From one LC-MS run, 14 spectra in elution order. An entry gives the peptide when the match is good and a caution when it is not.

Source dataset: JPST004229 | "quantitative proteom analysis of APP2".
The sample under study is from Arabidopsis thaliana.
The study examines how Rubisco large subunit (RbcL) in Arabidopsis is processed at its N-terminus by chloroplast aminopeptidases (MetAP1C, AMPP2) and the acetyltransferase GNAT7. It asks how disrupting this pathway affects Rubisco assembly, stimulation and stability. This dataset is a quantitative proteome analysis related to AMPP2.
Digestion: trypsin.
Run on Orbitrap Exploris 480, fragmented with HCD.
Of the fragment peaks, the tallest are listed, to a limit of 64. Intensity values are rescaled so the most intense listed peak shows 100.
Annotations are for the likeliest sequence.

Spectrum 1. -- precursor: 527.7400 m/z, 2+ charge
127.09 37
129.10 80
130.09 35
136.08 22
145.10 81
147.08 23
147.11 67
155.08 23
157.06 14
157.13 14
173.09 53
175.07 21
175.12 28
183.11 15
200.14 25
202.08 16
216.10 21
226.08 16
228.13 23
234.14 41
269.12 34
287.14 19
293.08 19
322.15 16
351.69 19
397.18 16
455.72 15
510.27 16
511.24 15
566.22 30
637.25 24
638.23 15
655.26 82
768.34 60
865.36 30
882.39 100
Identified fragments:
882.39  y7
655.26  y5
145.10  a2
129.10  y1-H2O
147.11  y1
768.34  y6
173.09  b2
234.14  y2
130.09  y1-NH3
269.12  b3-H2O
865.36  y7-NH3
200.14  int. NL-CO
637.25  y5-H2O
155.08  b2-H2O
228.13  int. NL
216.10  int. TN
293.08  int. EM[Dioxidation]
287.14  b3
638.23  y5-NH3
Assignment: ATNLEM[Dioxidation]ESK
How sure: 85%
Also possible: none found

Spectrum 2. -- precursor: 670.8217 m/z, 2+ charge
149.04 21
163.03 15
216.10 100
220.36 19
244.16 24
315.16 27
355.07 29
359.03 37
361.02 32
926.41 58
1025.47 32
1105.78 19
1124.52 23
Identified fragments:
216.10  b2
926.41  y10
1025.47  y11
315.16  b3
1124.52  y12
Assignment: SQVVGTDSSSTGSK via the M+1 peak
How sure: 60%
Also possible: none found

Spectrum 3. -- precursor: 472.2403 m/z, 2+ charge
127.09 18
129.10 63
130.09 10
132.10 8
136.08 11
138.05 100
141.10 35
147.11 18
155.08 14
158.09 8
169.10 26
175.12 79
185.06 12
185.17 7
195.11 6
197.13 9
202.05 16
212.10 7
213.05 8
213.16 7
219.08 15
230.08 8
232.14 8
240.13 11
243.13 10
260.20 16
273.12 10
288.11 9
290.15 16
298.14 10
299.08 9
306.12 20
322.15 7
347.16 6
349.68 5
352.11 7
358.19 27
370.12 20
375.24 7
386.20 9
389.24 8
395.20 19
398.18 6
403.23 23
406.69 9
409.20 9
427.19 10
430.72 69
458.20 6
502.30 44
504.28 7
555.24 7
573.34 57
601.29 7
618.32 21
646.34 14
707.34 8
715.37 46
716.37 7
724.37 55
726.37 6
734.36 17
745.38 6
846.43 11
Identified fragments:
141.10  a2
169.10  b2
646.34  y5
846.43  y7
243.13  y2-H2O
298.14  b3
406.69  b7²⁺
389.24  y3
132.10  y1
555.24  b5
398.18  b7-NH3²⁺
Assignment: PAEEQKEI
How sure: 30%
Also possible: none found

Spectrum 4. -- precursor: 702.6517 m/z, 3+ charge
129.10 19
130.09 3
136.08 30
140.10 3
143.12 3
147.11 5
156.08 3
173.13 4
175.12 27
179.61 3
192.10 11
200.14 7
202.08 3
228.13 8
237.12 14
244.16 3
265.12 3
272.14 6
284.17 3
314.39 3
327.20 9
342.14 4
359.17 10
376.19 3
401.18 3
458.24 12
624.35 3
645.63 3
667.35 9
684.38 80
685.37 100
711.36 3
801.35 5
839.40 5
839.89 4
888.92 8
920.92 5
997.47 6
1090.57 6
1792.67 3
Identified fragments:
136.08  immonium Y
129.10  y1-H2O
237.12  a2
888.92  y18-CH4SO²⁺
997.47  y9
920.92  y18²⁺
801.35  y7
839.40  y17²⁺
147.11  y1
284.17  y2
265.12  b2
401.18  y7²⁺
130.09  y1-NH3
Assignment: YTYGSSSGPHAPVPSAM[Oxidation]DHK via the M+1 peak
How sure: 90%
Also possible: none found

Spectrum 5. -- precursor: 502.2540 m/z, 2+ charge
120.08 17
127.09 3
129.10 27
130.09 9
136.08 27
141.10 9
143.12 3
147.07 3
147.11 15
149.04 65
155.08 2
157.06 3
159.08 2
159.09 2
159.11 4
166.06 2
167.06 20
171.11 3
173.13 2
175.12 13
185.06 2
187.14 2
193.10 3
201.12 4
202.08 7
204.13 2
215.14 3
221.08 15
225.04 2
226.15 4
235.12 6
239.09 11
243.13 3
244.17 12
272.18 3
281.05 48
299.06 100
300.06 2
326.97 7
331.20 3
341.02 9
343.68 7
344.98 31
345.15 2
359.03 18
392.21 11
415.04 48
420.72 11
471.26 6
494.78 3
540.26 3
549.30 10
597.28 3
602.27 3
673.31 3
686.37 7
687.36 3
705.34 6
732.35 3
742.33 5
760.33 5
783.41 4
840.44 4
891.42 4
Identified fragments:
129.10  y1-H2O
136.08  immonium Y
120.08  immonium F
147.11  y1
244.17  y2
392.21  y7²⁺
420.72  y8²⁺
549.30  y5
130.09  y1-NH3
686.37  y6
343.68  y6²⁺
760.33  b7
742.33  b7-H2O
840.44  y8
226.15  y2-H2O
783.41  y7
732.35  a7
673.31  b6
193.10  a2
331.20  y3
602.27  b5
540.26  int. PHFAS
Assignment: YGPHFASPK
How sure: 99%
Also possible: none found

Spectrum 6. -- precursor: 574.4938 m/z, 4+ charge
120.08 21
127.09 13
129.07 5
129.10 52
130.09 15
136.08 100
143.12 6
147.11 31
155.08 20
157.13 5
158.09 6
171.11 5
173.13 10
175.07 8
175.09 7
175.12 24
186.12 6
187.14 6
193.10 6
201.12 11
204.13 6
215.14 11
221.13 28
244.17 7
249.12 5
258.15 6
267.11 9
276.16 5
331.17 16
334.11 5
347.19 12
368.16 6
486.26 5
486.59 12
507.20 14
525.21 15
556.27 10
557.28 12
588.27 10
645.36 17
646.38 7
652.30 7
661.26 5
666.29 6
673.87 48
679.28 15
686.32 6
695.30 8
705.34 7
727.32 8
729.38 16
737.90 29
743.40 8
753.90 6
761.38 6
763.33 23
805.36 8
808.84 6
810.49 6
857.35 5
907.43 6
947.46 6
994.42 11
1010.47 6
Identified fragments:
136.08  immonium Y
129.10  y1-H2O
147.11  y1
331.17  y2-H2O
679.28  b7
525.21  b5
130.09  y1-NH3
507.20  b5-H2O
588.27  y8²⁺
267.11  b2
727.32  y10²⁺
808.84  y11²⁺
661.26  b7-H2O
Assignment: EHGNSPGYYDGRYW[Dioxidation]TMW[Oxidation]K
How sure: 15%
Also possible: EHGNSPGYYDGRYWTM[Oxidation]W[Dioxidation]K, probability 10%; EHGNSPGYYDGRYW[Dioxidation]TM[Oxidation]WK, probability 10%
Localization is not certain.

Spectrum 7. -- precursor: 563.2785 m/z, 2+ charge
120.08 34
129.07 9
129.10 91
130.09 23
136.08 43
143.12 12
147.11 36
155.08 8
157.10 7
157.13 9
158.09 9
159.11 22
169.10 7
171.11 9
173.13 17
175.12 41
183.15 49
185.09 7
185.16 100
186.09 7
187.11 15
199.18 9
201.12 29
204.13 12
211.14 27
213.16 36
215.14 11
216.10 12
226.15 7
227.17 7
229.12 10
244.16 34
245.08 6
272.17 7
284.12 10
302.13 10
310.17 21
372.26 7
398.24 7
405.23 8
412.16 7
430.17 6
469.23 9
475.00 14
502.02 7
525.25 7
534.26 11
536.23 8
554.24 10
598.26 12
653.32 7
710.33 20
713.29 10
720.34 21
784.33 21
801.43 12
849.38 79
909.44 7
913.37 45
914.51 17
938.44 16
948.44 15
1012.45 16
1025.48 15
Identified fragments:
129.10  y1-H2O
136.08  immonium Y
147.11  y1
130.09  y1-NH3
159.11  a2
310.17  y2
710.33  y6
938.44  y8
1025.48  y9
187.11  b2
284.12  b3-H2O
554.24  y4
302.13  b3
536.23  y4-H2O
653.32  y5
169.10  b2-H2O
Assignment: VSDLGVEDYK via the M+1 peak
How sure: 99%
Also possible: none found

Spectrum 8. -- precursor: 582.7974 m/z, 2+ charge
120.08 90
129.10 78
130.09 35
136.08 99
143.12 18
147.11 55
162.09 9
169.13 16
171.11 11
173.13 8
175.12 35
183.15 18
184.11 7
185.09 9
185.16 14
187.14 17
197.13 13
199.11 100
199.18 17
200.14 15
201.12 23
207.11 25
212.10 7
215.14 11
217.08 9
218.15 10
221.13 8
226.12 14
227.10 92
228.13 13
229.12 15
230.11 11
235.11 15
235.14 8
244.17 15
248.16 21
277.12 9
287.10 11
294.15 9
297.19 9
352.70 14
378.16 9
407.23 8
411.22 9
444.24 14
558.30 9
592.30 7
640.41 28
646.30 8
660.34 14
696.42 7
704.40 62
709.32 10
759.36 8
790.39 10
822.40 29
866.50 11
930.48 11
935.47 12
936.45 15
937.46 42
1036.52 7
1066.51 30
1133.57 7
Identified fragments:
129.10  y1-H2O
147.11  y1
130.09  y1-NH3
822.40  y6
935.47  y7
230.11  b3
709.32  y5
212.10  b3-H2O
1036.52  y8
Assignment: GATILNEW[Trp->Kynurenin]EK
How sure: 35%
Also possible: none found

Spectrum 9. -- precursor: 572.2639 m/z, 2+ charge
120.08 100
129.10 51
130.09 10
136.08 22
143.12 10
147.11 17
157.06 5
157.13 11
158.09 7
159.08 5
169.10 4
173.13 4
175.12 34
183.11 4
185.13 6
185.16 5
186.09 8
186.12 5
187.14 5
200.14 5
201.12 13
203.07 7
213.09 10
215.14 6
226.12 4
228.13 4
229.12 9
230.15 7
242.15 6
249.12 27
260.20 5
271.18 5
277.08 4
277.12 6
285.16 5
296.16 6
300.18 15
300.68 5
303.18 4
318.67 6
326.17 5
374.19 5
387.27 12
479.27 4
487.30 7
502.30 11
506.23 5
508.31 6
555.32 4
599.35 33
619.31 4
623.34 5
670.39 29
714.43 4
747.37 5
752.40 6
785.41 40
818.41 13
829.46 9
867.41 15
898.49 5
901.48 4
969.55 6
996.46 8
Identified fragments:
120.08  immonium F
129.10  y1-H2O
249.12  a2
147.11  y1
867.41  y7
130.09  y1-NH3
996.46  y8
508.31  y4
277.12  b2
752.40  y6
260.20  y2
623.34  y5
Assignment: FEDEN[Deamidated]FTLK
How sure: 95%
Also possible: none found

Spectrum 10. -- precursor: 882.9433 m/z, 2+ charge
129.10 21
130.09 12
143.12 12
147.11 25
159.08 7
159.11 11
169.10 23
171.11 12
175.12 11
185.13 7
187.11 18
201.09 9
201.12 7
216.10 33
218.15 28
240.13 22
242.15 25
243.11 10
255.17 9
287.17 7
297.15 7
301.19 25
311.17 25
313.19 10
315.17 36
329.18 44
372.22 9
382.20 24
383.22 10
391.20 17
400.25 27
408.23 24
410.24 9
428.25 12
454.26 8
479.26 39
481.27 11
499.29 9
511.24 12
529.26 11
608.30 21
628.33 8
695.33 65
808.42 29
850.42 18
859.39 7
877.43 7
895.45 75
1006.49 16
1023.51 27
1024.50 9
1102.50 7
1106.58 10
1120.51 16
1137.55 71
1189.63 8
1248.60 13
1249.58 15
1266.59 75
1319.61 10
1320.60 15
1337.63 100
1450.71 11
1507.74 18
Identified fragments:
1337.63  y12
1266.59  y11
895.45  y8
1137.55  y10
695.33  y6
329.18  int. QSL
479.26  y4
315.17  b4
216.10  int. QS
808.42  y7
218.15  y2
400.25  a5
1023.51  y9
242.15  int. AGL
147.11  y1
311.17  int. QSL-H2O
408.23  y3
169.10  b2-H2O
240.13  b3-H2O
608.30  y5
129.10  y1-H2O
1507.74  y14
187.11  b2
1006.49  y9-NH3
1320.60  y12-NH3
143.12  int. GL-CO
428.25  b5
171.11  int. GL
130.09  y1-NH3
159.11  a2
481.27  b6-H2O
1450.71  y13
1319.61  y12-H2O
313.19  int. AGLA
243.11  int. NQ
201.09  int. AE
410.24  b5-H2O
499.29  b6
628.33  b7
287.17  a4
297.15  b4-H2O
159.08  int. SA
185.13  int. LA
201.12  y2-NH3
Assignment: VSAGLAENQSLSEAW[Trp->Kynurenin]AK
How sure: 90%
Also possible: none found

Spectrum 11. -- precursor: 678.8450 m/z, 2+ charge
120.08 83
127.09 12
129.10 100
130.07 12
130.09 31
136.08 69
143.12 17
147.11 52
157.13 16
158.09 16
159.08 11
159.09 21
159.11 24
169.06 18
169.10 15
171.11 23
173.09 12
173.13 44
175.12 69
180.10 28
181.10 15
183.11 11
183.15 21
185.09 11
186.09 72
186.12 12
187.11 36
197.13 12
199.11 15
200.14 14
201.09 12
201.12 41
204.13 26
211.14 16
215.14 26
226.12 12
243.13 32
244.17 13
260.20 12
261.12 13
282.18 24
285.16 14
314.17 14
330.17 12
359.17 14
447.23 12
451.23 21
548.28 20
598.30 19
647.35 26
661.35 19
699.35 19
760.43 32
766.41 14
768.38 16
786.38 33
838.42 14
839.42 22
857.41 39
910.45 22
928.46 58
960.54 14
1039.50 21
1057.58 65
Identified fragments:
129.10  y1-H2O
120.08  immonium F
928.46  y9
147.11  y1
857.41  y8
187.11  b2
786.38  y7
130.09  y1-NH3
204.13  y2
282.18  b3-H2O
159.11  a2
910.45  y9-H2O
159.09  immonium W
451.23  y4
699.35  y6
598.30  y5
169.10  b2-H2O
314.17  int. IEA
186.12  y2-H2O
330.17  int. SIE
Assignment: VSIEAASTFGW[Trp->Kynurenin]GK
How sure: 85%
Also possible: none found

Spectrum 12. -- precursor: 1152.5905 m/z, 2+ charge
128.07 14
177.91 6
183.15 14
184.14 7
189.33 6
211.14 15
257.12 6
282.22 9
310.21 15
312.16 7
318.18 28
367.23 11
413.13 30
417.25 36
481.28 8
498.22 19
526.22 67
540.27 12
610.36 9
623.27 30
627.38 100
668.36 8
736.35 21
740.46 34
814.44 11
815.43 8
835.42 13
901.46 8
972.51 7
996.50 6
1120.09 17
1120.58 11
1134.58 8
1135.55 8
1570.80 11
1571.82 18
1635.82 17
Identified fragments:
736.35  b14-NH3²⁺
835.42  b8-NH3
540.27  b5
814.44  y8
901.46  y9
668.36  b6
972.51  y10
312.16  b3
Assignment: VPDVEKPSFM[Oxidation]AIASPPSLASSR via the M+2 peak
How sure: 90%
Also possible: none found

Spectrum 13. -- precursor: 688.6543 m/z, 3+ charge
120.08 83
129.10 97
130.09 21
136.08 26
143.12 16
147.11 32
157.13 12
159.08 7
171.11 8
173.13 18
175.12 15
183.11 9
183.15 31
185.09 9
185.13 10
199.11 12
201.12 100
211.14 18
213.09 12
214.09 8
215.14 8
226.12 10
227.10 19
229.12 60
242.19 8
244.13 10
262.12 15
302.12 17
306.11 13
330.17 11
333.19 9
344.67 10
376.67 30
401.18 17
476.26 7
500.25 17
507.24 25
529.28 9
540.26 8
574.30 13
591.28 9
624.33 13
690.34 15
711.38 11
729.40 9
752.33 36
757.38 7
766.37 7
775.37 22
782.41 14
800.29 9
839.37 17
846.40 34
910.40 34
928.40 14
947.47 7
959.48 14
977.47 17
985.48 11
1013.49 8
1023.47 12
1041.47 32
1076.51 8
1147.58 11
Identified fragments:
129.10  y1-H2O
120.08  immonium F
752.33  y6
910.40  y8
1041.47  b9
147.11  y1
376.67  y6²⁺
130.09  y1-NH3
977.47  b9-CH4SO
839.37  y7
690.34  y12²⁺
262.12  b3
928.40  b8
624.33  y11-NH3²⁺
1023.47  y9
800.29  b7
540.26  y4
Assignment: GGFM[Oxidation]EFDKLIASPDM[Dioxidation]MVK
How sure: 50%
Also possible: GGFM[Oxidation]EFDKLIASPDMM[Dioxidation]VK, probability 35%
Localization is not certain.

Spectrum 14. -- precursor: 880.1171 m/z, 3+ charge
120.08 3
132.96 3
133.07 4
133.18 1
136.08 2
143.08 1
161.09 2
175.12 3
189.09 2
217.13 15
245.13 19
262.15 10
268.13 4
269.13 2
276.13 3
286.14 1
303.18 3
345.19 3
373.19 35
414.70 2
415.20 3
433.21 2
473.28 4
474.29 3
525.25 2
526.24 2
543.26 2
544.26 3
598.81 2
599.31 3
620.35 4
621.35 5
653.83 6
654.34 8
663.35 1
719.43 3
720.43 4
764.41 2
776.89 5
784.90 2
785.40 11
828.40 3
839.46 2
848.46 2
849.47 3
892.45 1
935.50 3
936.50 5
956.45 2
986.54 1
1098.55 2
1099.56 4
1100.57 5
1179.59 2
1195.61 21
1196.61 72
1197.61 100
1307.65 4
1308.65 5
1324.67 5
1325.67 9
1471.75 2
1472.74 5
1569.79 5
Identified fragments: no assignments
Assignment: unidentified